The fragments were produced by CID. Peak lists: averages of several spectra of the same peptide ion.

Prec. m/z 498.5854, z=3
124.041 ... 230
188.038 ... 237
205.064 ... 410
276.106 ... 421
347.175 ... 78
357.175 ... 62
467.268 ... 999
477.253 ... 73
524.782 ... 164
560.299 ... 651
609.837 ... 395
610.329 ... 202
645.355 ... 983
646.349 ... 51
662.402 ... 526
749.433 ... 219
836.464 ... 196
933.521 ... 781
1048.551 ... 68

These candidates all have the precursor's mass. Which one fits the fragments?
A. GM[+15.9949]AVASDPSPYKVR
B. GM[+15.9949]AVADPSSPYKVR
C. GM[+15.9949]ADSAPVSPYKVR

Pick B, GM[+15.9949]AVADPSSPYKVR. The b and y ion matches total 9 for A, 12 for B and 6 for C.

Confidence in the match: 0.99
Interpreted peaks: 467.268 -> y8²⁺ | 645.355 -> y12²⁺ | 933.521 -> y8 | 560.299 -> y10²⁺ | 662.402 -> y5 | 276.106 -> b3 | 205.064 -> b2 | 609.837 -> y11²⁺ | 749.433 -> y6 | 610.329 -> y11²⁺ 13C | 836.464 -> y7 | 524.782 -> y9²⁺ | 477.253 -> prec-CH4SO³⁺ | 1048.551 -> y9 | 357.175 -> internal-AVAD